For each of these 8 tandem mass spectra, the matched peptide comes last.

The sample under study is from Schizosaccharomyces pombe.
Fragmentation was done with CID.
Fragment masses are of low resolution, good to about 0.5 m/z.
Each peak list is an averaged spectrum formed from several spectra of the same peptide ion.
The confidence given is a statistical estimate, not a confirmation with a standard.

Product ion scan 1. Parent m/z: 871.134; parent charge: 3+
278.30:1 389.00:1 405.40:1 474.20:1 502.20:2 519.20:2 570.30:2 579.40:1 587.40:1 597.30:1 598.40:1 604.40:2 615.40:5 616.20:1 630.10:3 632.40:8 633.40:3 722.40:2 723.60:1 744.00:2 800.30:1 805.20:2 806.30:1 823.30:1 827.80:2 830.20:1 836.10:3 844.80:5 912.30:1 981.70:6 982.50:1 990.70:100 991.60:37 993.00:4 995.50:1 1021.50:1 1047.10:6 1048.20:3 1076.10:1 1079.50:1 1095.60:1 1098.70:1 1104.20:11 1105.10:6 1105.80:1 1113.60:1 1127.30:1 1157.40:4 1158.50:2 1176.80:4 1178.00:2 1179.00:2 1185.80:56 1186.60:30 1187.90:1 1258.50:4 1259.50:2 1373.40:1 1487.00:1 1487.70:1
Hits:
1. LQYNIPGLLIIDTPGHESFTNLR [99%]
Formula: C119H187N31O35
Assignments: 615.40 is b5-NH3, 630.10 is y11 2+, 744.00 is y13 2+, 990.70 is y18 2+, 1047.10 is y19 2+, 1104.20 is y20 2+, 1157.40 is y10, 1158.50 is y10 M+1, 1185.80 is y21 2+, 1258.50 is y11, 1259.50 is y11 M+1

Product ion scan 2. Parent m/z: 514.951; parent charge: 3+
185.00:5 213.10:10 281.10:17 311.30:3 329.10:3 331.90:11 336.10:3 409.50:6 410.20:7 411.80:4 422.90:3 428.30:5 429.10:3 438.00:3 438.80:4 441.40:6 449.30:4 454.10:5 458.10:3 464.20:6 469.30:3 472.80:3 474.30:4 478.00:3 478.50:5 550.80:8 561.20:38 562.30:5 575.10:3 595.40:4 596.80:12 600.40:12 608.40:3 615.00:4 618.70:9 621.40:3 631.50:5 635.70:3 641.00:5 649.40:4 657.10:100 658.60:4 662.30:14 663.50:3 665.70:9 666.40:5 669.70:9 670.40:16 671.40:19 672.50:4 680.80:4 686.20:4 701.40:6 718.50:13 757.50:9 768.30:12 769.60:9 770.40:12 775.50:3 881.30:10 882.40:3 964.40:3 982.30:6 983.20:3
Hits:
1. IVLVDEVLTPDSSR [90%]
Formula: C67H115N17O24
Assignments: 213.10 is b2, 281.10 is y5 2+, 331.90 is y6 2+, 464.20 is y4, 550.80 is y10-H2O 2+, 561.20 is y5, 562.30 is y5 M+1, 600.40 is y11-H2O 2+, 657.10 is y12-H2O 2+, 662.30 is y6, 665.70 is y12 2+, 768.30 is b7, 881.30 is b8, 882.40 is b8 M+1

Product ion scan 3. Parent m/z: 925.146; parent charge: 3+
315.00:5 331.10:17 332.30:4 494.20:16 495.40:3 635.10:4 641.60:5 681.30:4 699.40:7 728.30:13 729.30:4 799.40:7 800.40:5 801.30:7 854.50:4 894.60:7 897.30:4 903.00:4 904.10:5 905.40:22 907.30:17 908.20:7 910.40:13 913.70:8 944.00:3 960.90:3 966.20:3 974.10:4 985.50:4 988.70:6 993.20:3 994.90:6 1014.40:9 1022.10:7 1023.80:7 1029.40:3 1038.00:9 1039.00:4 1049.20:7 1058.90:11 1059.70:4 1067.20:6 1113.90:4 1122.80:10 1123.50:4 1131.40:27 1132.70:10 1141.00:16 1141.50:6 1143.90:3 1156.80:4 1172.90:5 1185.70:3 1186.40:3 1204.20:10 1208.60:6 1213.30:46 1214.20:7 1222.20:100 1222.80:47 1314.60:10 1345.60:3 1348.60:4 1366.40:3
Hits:
1. LVSAQSISGTGALC[+57.0215]IAANFLASFYPSK [90%]
Formula: C125H197N31O38S
Assignments: 331.10 is y3, 494.20 is y4, 495.40 is y4 M+1, 681.30 is b7-H2O, 699.40 is b7, 728.30 is y6, 729.30 is y6 M+1, 799.40 is y7, 800.40 is y7 M+1, 1014.40 is b21-H2O 2+, 1038.00 is y20 2+, 1067.20 is b22 2+, 1131.40 is b23-H2O 2+, 1141.00 is b23 2+, 1185.70 is b13, 1213.30 is b24-H2O 2+, 1222.20 is b24 2+, 1314.60 is b26 2+, 1345.60 is b14

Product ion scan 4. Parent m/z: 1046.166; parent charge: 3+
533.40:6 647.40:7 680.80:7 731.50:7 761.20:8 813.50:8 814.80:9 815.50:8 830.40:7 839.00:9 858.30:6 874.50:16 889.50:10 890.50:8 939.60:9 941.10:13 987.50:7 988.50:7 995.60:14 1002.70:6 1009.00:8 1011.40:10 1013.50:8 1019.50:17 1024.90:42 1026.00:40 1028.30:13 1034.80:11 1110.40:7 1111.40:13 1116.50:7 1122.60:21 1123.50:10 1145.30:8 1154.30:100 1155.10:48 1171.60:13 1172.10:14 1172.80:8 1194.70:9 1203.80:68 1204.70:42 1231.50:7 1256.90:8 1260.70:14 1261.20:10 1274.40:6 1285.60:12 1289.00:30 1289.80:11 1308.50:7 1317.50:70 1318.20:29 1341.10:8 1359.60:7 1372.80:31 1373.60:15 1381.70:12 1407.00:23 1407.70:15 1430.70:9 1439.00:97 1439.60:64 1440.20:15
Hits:
1. IM[+15.9949]DQGGLVSDDIVTGM[+15.9949]IKDEILNNPEC[+57.0215]K [99%]
Formula: C130H218N34O49S3
Assignments: 647.40 is y5, 761.20 is y6, 830.40 is b8, 839.00 is y14 2+, 874.50 is y7, 889.50 is y15 2+ or b17 2+, 987.50 is y8, 995.60 is y17 2+, 1011.40 is b19 2+, 1110.40 is y19 2+, 1116.50 is y9, 1154.30 is y20 2+, 1194.70 is y21-H2O 2+, 1203.80 is y21 2+, 1231.50 is y10, 1289.00 is y23 2+, 1317.50 is y24 2+, 1439.00 is y26 2+

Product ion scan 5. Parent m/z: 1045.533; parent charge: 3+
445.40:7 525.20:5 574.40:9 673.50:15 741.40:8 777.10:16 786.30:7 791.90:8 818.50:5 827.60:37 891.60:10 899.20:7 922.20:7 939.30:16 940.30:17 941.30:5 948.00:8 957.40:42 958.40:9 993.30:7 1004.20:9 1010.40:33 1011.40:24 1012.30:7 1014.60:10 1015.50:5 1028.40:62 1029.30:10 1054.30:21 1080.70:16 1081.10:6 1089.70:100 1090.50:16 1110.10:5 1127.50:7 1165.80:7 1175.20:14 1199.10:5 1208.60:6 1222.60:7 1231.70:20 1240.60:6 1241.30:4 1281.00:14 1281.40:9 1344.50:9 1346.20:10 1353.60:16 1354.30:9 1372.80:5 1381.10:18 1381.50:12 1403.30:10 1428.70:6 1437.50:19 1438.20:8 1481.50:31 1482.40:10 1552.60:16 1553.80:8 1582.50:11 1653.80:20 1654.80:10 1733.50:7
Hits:
1. SAGNVGDEGGIAPDLQTPQEALDLIVEAINK [99%]
Formula: C134H220N36O50
Assignments: 445.40 is y4, 574.40 is y5, 673.50 is y6, 741.40 is b16 2+, 777.10 is y14 2+, 786.30 is y7, 791.90 is b17 2+, 818.50 is y15-H2O 2+, 827.60 is y15 2+, 891.60 is y16 2+, 940.30 is b11-NH3, 941.30 is b11-NH3 M+1, 948.00 is y17 2+, 957.40 is b11, 958.40 is b11 M+1, 1004.20 is b21 2+, 1010.40 is b12-H2O, 1014.60 is y9, 1015.50 is y9 M+1, 1028.40 is b12, 1029.30 is b12 M+1, 1054.30 is y19 2+, 1080.70 is y20-H2O 2+, 1089.70 is y20 2+, 1127.50 is y10, 1231.70 is b25 2+, 1240.60 is b14, 1281.00 is b26 2+, 1353.60 is b15 or y26 2+, 1381.10 is b28 2+, 1403.30 is y27 2+, 1428.70 is b29-H2O 2+, 1437.50 is b29 2+, 1481.50 is b16, 1482.40 is b16 M+1, 1552.60 is y14, 1582.50 is b17, 1653.80 is y15, 1654.80 is y15 M+1

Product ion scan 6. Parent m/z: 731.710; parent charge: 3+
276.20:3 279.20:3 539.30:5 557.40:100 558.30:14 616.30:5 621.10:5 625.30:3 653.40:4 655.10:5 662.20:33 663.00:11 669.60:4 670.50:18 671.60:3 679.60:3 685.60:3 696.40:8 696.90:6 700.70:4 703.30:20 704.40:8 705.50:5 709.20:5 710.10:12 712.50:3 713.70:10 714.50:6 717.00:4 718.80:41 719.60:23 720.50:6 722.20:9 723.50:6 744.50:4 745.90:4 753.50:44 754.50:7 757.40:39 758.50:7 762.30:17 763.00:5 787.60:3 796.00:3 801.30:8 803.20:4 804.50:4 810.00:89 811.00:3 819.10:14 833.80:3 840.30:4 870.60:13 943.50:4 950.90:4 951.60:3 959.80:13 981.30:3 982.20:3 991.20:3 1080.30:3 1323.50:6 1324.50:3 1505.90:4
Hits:
1. IVTM[+15.9949]EITM[+15.9949]ENELSLPALTR [99%]
Formula: C93H161N23O33S2
Assignments: 276.20 is y2, 279.20 is y5 2+, 539.30 is y5-H2O, 557.40 is y5 or y10 2+, 662.20 is b11 2+, 670.50 is y6, 671.60 is y6 M+1, 703.30 is b6, 704.40 is b6 M+1, 710.10 is b12-H2O 2+, 718.80 is b12 2+, 745.90 is y13 2+, 753.50 is b13-H2O 2+, 757.40 is y7, 758.50 is y7 M+1, 762.30 is b13 2+, 804.50 is b7, 810.00 is b14-H2O 2+, 819.10 is b14 2+, 870.60 is y8, 951.60 is b8, 959.80 is b17 2+, 991.20 is y17 2+, 1080.30 is b9, 1323.50 is b11, 1324.50 is b11 M+1

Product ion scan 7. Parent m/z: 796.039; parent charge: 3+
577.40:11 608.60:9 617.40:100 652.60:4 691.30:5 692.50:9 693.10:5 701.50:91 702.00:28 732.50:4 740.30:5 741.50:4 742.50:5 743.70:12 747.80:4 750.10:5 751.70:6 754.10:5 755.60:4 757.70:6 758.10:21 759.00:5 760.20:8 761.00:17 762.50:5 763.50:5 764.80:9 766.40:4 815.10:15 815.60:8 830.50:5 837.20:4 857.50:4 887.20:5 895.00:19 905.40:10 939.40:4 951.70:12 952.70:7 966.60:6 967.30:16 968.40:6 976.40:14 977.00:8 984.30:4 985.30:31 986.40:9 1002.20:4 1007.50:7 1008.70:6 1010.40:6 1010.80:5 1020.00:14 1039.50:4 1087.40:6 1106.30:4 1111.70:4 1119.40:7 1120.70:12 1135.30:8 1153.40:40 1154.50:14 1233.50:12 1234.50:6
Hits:
1. SFLSYC[+57.0215]GGLPAPEDSNNPLGYK [99%]
Formula: C106H156N26O35S
Assignments: 577.40 is b11 2+ or y5, 617.40 is y11 2+, 691.30 is y6, 701.50 is y13 2+, 758.10 is b6 or y14 2+, 815.10 is b7 or y16 2+, 895.00 is y17 2+, 905.40 is b17 2+, 967.30 is b9-H2O or y18-H2O 2+, 976.40 is y18 2+, 985.30 is b9, 986.40 is b9 M+1, 1007.50 is y9, 1020.00 is y19 2+, 1120.70 is b21 2+, 1153.40 is b11, 1154.50 is b11 M+1, 1233.50 is y11, 1234.50 is y11 M+1

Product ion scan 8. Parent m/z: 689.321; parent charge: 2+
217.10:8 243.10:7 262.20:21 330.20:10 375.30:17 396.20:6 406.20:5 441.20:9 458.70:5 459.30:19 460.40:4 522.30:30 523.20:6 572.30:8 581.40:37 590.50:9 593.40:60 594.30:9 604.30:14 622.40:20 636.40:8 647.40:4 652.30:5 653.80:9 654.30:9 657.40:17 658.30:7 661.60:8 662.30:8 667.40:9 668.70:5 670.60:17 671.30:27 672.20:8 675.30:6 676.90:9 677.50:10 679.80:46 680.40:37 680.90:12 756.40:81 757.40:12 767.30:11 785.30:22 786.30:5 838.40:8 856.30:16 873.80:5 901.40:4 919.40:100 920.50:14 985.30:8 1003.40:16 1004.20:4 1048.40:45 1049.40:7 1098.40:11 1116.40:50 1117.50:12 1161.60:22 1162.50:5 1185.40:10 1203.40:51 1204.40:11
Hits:
1. SELEYYAM[+15.9949]LSR [99%]
Formula: C60H92N14O21S
Assignments: 217.10 is b2, 262.20 is y2, 330.20 is b3, 375.30 is y3, 441.20 is b4-H2O, 459.30 is b4, 522.30 is y4, 523.20 is y4 M+1, 572.30 is y9-H2O 2+, 581.40 is y9 2+, 593.40 is y5, 594.30 is y5 M+1, 604.30 is b5-H2O, 622.40 is b5, 680.40 is parent-H2O 2+, 756.40 is y6, 757.40 is y6 M+1, 767.30 is b6-H2O, 785.30 is b6, 786.30 is b6 M+1, 838.40 is b7-H2O, 856.30 is b7, 901.40 is y7-H2O, 919.40 is y7, 920.50 is y7 M+1, 985.30 is b8-H2O, 1003.40 is b8, 1048.40 is y8, 1049.40 is y8 M+1, 1098.40 is b9-H2O, 1116.40 is b9, 1117.50 is b9 M+1, 1161.60 is y9, 1162.50 is y9 M+1, 1185.40 is b10-H2O, 1203.40 is b10, 1204.40 is b10 M+1